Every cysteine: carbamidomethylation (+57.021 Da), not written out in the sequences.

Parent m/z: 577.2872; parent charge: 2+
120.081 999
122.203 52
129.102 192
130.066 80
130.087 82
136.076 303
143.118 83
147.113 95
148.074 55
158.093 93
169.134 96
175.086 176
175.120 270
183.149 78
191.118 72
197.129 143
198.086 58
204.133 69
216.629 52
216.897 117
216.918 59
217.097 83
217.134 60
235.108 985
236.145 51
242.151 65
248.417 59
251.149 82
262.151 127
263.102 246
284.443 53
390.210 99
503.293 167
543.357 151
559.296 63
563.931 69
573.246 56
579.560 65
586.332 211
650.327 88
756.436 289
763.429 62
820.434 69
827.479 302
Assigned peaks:
y1 +R 175.120
y2 +S 262.151
y3 +Q 390.210
y4 +L 503.293
y5 +M(+15.99) 650.327
y7 +GL 820.434
b2 +DF 263.102
y1-NH3 158.093
y5-CH4SO 586.332
y7-CH4SO 756.436
y8-CH4SO 827.479
a2 235.108
internal LQ 242.151
immonium F 120.081
Proposed peptide: DFAGLM(+15.99)LQSR (prob. 99%)
Elemental formula: C49H80N14O16S
Mass error: +0.1 ppm
Cleavages seen: 7 of 9
Species: Proteus mirabilis
Observed mass: 1152.560 Da

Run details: Species listed for the study: Candida albicans and Proteus mirabilis HI4320. Sample conditions: strain: HI4320; medium: KBM cell culture medium; treatment: none (unconditioned medium); time: 5 h. The sample was digested using trypsin. MS used: Q Exactive HF.